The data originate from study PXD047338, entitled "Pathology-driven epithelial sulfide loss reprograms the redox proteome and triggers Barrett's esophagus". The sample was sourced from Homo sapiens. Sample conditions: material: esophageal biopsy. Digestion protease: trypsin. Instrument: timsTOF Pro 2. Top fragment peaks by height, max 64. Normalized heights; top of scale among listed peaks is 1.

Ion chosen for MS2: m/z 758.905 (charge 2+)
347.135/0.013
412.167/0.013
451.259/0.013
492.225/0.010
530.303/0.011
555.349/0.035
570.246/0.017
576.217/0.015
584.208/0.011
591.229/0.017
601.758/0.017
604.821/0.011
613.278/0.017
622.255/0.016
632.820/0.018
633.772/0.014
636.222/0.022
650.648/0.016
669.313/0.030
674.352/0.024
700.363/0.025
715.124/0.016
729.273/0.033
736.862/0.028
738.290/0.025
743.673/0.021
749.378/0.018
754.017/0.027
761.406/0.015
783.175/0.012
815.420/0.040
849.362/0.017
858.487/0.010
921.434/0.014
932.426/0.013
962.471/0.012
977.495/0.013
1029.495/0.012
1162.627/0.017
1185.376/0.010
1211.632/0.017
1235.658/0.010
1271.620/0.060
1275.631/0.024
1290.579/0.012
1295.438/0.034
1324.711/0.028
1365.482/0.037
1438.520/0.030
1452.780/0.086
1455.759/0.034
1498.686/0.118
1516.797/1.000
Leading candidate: KIAELM[Oxidation]PGASGAEVK
Confidence in the match: fairly confident, 90%
Share of listed intensity explained: 56%
Cleavages seen: 4 of 14
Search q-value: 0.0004
Precursor neutral mass: 1515.795 Da
Order not fixed by the main ion series: K1-I2, A3-L5, P7-E13, V14-K15
Labelled peaks:
y9 815.420
y10 962.471
y13 1275.631
b5 555.349
b13 1271.620
y8-H2O 700.363
y13-CH4SO 1211.632
y14-CH4SO 1324.711
parent 1516.797